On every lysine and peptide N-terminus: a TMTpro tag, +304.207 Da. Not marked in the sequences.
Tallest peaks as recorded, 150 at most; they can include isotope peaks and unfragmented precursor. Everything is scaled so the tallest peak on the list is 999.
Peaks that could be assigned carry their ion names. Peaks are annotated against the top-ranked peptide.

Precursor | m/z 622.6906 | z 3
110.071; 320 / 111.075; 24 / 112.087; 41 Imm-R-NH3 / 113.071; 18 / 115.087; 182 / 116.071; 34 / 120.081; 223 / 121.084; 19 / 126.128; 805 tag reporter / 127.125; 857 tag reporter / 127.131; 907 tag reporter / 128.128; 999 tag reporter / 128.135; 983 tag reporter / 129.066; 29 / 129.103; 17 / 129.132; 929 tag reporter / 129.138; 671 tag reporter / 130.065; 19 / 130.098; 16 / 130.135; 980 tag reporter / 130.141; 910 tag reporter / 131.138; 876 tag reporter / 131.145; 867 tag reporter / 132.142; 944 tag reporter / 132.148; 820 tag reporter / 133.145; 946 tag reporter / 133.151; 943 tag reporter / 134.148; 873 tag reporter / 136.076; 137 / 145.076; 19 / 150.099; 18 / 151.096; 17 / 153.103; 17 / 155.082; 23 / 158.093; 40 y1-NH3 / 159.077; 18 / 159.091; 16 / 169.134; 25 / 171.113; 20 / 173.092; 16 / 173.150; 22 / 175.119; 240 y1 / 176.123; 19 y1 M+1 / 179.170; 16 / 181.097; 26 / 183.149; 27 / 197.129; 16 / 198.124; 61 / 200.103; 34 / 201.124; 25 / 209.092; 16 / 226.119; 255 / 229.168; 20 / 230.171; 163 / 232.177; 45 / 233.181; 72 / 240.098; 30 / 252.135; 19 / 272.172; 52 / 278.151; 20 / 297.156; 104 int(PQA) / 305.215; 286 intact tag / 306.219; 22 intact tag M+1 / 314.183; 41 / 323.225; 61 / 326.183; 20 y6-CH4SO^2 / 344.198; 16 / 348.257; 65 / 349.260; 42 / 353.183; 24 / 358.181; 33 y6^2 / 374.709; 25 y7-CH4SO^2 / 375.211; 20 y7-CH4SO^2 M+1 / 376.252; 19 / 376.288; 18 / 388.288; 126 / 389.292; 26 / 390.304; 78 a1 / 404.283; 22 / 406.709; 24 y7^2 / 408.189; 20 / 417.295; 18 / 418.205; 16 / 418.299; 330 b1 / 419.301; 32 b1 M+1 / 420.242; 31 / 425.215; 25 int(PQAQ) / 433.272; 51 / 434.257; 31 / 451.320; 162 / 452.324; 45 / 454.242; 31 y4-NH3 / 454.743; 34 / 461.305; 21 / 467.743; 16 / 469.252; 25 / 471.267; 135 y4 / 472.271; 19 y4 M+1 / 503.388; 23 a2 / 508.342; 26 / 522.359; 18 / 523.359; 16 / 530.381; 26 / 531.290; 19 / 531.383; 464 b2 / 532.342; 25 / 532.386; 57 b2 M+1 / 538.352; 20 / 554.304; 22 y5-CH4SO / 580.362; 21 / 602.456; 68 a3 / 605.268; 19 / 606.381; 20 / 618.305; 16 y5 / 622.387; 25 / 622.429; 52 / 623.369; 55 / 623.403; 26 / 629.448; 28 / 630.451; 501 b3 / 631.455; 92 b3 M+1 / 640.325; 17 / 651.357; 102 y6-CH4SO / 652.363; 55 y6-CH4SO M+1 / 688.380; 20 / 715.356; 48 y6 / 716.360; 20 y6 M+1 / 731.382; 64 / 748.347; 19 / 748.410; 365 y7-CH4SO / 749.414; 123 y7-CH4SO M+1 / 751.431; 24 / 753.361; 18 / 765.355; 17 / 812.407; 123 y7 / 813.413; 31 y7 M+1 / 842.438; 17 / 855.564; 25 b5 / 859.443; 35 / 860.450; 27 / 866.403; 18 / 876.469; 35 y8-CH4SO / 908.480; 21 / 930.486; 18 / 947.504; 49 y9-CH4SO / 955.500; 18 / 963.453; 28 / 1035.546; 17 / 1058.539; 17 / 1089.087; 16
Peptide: LLVPQAQPPM[+15.9949]PAQR 0.99
Modifications: oxidation on M10 | Formula: C77[13C]7H141N21[15N]2O22S | Calculated mass: 1865.0518 Da | Precursor mass error: -1.0 ppm | Backbone bonds with an ion: 9 of 13 | Measured neutral mass: 1865.050 Da | Stretches of unproven order: P4-Q5, A6-Q7, P11-Q13

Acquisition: Origin (species): Homo sapiens. The sample: strain: LNCaP; material: nuclear lysate. enzyme=trypsin. The instrument was Orbitrap Exploris 480, and the fragmentation method was HCD.